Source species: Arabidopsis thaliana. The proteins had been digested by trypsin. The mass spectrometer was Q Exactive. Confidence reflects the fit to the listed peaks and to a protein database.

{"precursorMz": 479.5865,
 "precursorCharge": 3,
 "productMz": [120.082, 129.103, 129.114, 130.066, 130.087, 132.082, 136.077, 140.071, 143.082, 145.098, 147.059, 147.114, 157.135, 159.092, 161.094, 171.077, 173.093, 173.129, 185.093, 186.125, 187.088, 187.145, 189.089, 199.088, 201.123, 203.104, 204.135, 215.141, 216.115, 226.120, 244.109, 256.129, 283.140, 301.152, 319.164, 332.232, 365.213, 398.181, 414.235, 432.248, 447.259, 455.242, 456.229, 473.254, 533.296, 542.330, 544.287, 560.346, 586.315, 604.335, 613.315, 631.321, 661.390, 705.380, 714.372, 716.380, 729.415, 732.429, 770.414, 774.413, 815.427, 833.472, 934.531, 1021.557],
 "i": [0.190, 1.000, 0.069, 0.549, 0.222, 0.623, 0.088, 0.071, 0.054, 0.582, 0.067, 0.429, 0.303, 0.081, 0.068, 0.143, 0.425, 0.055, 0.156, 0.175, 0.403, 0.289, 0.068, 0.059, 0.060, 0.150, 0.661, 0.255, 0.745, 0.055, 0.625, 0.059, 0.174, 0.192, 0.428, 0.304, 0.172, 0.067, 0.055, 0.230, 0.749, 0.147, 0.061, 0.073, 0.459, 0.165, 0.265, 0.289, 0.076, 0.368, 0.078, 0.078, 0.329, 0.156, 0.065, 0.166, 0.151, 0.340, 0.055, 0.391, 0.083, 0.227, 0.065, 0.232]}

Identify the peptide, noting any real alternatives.
1) GWTASTTATIDGKK (prob. 0.98)

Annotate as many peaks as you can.
| m/z | ion |
|---|---|
| 147.11 | y1 |
| 332.23 | y3 |
| 447.26 | y4 |
| 560.35 | y5 |
| 661.39 | y6 |
| 732.43 | y7 |
| 833.47 | y8 |
| 934.53 | y9 |
| 1021.56 | y10 |
| 244.11 | b2 |
| 129.10 | y1-H2O |
| 130.09 | y1-NH3 |
| 542.33 | y5-H2O |
| 398.18 | b4-H2O |
| 216.12 | a2 |
| 301.15 | int(DGK) |
| 414.24 | int(IDGK) |
| 159.09 | imm. W |

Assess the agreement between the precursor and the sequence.
Calculation gives m/z 479.5842, hence an error of +4.8 ppm.

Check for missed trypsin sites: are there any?
1, on the C-terminal side of K13.

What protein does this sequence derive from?
Thiohydroximate-O-sulfate sulfur/sulfate-lyase (nitrile-forming) NSP1 (NSP1, Q9SDM9), residues 431 to 444 (other genes whose proteins hold it: 2).

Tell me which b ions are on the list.
b2.